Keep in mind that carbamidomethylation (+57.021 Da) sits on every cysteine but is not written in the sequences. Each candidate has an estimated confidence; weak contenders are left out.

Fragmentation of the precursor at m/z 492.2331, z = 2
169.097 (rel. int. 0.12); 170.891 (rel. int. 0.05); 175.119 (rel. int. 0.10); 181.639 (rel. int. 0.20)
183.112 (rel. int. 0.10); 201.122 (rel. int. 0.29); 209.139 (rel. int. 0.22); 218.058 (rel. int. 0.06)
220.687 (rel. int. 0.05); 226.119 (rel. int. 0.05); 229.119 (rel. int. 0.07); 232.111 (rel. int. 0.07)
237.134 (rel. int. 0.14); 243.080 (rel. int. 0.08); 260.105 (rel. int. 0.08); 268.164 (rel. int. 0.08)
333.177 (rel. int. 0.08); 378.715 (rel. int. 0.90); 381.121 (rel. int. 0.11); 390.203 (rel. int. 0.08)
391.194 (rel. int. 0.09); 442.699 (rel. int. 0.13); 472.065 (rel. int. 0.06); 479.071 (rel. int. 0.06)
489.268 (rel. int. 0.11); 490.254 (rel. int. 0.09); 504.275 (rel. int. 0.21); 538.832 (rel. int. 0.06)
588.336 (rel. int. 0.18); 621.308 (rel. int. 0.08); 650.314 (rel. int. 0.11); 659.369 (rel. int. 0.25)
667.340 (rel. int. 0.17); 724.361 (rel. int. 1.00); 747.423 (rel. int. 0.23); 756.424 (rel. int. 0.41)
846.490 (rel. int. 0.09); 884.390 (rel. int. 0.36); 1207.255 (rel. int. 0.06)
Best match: VCGYITDR
P(correct): 99%
Modified residues: only the fixed ones
Chemical formula: C41H66N12O14S
Calculated monoisotopic mass: 982.4542 Da
Matched intensity: 36%
From protein: Alpha-1,2-mannosyltransferase MNN2 (MNN2, P38069)
Position in protein: 575-582
Taxon: Saccharomyces cerevisiae
Fragment ions: 175.119 -> y1; 391.194 -> y3; 504.275 -> y4; 667.340 -> y5; 724.361 -> y6; 884.390 -> y7; 442.699 -> y7(2+); 260.105 -> b2; 650.314 -> y5-NH3; 232.111 -> a2; 381.121 -> internal CGY
Likely co-fragmented peptide: EVPAVVNEK [z=2] - 229.119 -> b2; 489.268 -> y4; 588.336 -> y5; 659.369 -> y6; 756.424 -> y7

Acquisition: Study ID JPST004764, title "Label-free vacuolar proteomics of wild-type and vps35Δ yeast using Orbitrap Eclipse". Organism: Saccharomyces cerevisiae. Vacuole isolation from stationary-phase cells; digestion with the Preomics iST kit; label-free DDA on an Orbitrap Eclipse with FAIMS (-45/-65 V); Proteome Discoverer search against UniProt yeast, 1% FDR. Experimental condition: strain: BY4741; material: isolated vacuoles; genotype: vps35 deletion; time: stationary phase. Enzyme: trypsin. Acquired on Orbitrap Eclipse with HCD.